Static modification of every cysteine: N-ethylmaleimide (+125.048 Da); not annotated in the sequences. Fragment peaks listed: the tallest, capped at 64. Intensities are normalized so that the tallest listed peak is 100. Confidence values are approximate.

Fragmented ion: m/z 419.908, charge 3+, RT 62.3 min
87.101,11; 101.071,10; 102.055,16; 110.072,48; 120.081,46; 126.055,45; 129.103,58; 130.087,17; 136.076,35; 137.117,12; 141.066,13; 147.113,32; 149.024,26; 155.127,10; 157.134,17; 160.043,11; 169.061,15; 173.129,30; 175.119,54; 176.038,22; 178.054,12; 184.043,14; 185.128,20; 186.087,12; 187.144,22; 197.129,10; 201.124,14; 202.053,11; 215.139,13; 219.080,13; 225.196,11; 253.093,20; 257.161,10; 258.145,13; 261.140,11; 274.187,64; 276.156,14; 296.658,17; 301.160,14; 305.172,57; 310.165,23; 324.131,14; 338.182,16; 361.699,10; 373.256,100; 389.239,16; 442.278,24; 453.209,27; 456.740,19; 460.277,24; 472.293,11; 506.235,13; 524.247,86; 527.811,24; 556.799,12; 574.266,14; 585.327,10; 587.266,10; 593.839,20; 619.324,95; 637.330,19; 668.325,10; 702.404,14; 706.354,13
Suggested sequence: ANELKELALEK - secure
PTMs: none; Calculated monoisotopic mass: 1256.6976 Da; Bond coverage: 8 of 10; From protein: GH07340p (Dmel\CG7556, Q9VWL4)
Explained peaks:
ion	m/z
y1	147.113
y2	276.156
y3	389.239
y4	460.277
y6	702.404
y8^2+	472.293
y10^2+	593.839
b2	186.087
y1-H2O	129.103
y1-NH3	130.087
y2-H2O	258.145
y9-H2O^2+	527.811
y10-NH3^2+	585.327
b2-NH3	169.061
b6-NH3	668.325
imm. E	102.055

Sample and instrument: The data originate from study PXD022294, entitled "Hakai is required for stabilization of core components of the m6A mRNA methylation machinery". Source organism: Drosophila melanogaster. Conditions of this sample: strain: S2R+; material: cells; silac mix: Hakai knockdown (heavy) vs lacZ control knockdown (light), forward. Protease: trypsin. Fragment spectra were generated by HCD and measured on Q Exactive Plus.